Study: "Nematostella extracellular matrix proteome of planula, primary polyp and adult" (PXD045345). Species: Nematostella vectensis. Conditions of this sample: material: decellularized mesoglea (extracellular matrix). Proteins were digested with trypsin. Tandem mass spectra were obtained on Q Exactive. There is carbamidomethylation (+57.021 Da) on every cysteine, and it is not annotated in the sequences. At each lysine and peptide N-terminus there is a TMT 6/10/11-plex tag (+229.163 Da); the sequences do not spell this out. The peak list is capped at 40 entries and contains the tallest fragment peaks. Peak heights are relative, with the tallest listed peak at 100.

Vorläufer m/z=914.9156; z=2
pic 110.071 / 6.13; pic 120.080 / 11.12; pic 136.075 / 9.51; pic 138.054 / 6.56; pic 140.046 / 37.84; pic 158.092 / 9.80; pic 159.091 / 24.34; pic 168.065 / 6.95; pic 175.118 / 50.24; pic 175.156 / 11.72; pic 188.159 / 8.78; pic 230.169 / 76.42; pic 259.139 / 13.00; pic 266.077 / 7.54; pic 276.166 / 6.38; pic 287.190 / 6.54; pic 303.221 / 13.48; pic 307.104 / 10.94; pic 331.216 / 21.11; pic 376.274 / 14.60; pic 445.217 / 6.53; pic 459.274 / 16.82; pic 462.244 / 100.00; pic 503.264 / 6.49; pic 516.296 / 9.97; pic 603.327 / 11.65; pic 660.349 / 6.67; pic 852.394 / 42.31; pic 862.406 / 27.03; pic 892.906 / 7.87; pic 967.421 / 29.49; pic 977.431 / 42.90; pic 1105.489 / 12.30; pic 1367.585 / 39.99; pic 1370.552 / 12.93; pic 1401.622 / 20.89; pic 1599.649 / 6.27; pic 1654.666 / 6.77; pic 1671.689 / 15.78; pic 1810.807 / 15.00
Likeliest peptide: TQGSGSDDQFDWTR
Est. probability: 99%
Formula: C74[13C]4H114N21[15N]O29; Error: -3.3 ppm; Matched intensity: 74%; Bonds covered: 11 of 13; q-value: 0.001; Peptide ends: one end was not made by the enzyme
Ions assigned: 175.118 -> y_1, 276.166 -> y_2, 462.244 -> y_3, 852.394 -> y_6, 967.421 -> y_7, 1370.552 -> y_12, 331.216 -> b_1, 459.274 -> b_2, 516.296 -> b_3, 603.327 -> b_4, 660.349 -> b_5, 862.406 -> b_7, 977.431 -> b_8, 1105.489 -> b_9, 1367.585 -> b_11, 158.092 -> y_1-NH3, 259.139 -> y_2-NH3, 445.217 -> y_3-NH3, 303.221 -> a_1, 120.080 -> imm(F), 159.091 -> imm(W), 230.169 -> cleaved tag